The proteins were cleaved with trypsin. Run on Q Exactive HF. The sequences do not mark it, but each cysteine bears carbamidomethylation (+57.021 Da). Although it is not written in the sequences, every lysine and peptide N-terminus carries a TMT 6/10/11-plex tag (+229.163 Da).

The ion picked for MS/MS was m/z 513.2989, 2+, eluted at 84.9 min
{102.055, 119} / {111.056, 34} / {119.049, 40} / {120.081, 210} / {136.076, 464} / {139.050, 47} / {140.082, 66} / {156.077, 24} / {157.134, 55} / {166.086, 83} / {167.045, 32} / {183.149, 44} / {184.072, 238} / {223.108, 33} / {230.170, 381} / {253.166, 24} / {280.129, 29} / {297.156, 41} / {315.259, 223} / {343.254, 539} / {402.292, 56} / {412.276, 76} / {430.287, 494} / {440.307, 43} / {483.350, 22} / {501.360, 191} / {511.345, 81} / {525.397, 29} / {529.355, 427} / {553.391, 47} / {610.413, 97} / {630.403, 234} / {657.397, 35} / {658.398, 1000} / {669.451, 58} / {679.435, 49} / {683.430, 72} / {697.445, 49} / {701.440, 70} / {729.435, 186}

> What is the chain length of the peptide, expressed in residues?
7 residues in total.

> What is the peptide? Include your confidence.
LPIGSYF
Confidence: confident, 98%

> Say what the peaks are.
y1 +F = 166.086; b1 +L = 343.254; b2 +P = 440.307; b3 +I = 553.391; b4 +G = 610.413; b5 +S = 697.445; b5-H2O = 679.435; a1 = 315.259; a3 = 525.397; a5 = 669.451; immonium F = 120.081; immonium Y = 136.076; intact tag = 230.170

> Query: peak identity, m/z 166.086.
The identity of the m/z 166.086 peak is y1: the last residue (F), charge 1+.

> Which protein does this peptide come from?
Mimecan (Ogn, Q62000), residues 292 to 298.

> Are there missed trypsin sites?
None present.